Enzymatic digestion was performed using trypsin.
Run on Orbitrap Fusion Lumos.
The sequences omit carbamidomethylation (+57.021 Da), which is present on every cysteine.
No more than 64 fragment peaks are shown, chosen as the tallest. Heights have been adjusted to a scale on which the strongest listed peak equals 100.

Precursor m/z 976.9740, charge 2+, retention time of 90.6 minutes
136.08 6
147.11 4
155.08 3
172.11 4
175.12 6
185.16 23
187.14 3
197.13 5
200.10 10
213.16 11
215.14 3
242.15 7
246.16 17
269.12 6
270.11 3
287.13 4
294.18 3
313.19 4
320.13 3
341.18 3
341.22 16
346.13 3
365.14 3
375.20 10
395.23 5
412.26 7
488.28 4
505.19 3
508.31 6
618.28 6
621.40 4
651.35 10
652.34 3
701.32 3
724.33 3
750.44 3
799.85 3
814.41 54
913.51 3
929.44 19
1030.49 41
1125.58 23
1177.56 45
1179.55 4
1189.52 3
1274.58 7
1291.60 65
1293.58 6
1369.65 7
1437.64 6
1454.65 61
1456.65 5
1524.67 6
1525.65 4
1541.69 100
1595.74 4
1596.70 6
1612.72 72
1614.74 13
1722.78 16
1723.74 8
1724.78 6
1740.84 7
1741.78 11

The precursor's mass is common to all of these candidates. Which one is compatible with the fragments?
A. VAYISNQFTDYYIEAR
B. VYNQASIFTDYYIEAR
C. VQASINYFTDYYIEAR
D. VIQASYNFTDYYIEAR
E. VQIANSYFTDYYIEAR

The answer is VIQASYNFTDYYIEAR, option D. Series b and y, matched ions: 9 for A, 9 for B, 10 for C, 16 for D and 13 for E.

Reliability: firm, 99%
Identified fragments: y12+ 1541.69; y13+ 1612.72; y10+ 1291.60; y11+ 1454.65; y6+ 814.41; y9+ 1177.56; y8+ 1030.49; a2+ 185.16; y7+ 929.44; y2+ 246.16; b3+ 341.22; y14-H2O+ 1722.78; b2+ 213.16; internal QA 200.10; y3+ 375.20; y5+ 651.35; y10-NH3+ 1274.58; internal IQ 242.15; b4+ 412.26; y11-NH3+ 1437.64; imm(Y) 136.08; y1+ 175.12; y12-NH3+ 1524.67; internal QAS-H2O 269.12; b4-NH3+ 395.23; y4+ 488.28; internal QAS 287.13; internal IQA 313.19; internal QA-CO 172.11; internal SYN 365.14